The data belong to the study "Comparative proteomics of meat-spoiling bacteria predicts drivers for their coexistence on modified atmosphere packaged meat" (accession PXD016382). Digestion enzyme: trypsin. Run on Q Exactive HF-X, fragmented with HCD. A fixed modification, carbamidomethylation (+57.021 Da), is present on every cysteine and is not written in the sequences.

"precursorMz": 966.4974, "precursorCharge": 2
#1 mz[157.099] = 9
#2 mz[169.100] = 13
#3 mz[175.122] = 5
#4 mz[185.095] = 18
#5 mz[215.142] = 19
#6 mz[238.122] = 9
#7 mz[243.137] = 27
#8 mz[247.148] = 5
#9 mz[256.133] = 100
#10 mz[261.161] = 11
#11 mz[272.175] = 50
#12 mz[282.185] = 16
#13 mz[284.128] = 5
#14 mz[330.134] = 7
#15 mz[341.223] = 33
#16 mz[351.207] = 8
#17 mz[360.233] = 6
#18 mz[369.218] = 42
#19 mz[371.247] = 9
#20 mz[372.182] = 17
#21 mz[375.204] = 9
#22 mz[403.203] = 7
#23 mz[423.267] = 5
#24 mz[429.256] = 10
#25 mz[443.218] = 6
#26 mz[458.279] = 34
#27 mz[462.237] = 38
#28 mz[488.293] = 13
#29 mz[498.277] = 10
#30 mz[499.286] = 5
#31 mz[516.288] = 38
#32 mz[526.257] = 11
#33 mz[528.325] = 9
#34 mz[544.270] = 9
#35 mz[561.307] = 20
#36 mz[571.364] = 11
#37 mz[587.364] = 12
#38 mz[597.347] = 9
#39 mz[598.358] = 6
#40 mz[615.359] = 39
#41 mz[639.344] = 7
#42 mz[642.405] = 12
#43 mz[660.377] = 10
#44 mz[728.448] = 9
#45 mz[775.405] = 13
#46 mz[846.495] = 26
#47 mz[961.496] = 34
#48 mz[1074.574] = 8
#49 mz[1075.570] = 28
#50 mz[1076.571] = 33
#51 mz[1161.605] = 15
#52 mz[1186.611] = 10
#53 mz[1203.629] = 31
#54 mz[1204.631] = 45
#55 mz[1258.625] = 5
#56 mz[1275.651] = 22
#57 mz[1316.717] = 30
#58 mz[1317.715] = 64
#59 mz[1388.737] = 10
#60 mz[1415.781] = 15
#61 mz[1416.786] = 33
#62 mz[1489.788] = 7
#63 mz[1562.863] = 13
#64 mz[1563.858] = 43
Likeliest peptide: LEEATLNSIWDVVSNNK (confidence 90%)
Modifications: none; Formula: C84H134N22O30; Theoretical neutral mass: 1930.9636 Da; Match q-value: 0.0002
What each peak is: [(215.142, "a2"), (243.137, "b2"), (261.161, "y2"), (330.134, "internal EEA"), (372.182, "b3"), (375.204, "y3"), (443.218, "b4"), (462.237, "y4"), (526.257, "b5-H2O"), (544.270, "b5"), (561.307, "y5"), (639.344, "b6-H2O"), (660.377, "y6"), (775.405, "y7"), (961.496, "y8"), (1074.574, "y9"), (1161.605, "y10"), (1258.625, "y11-NH3"), (1275.651, "y11"), (1388.737, "y12"), (1489.788, "y13")]
Likely also present: SPAIFVIQNNGFAISVPR [z=2] - y1 175.122, b2 185.095, b3 256.133, y2 272.175, b4 369.218, y3 371.247, y4 458.279, b5 516.288, y5 571.364, b6 615.359, y6 642.405, b7 728.448, y8 846.495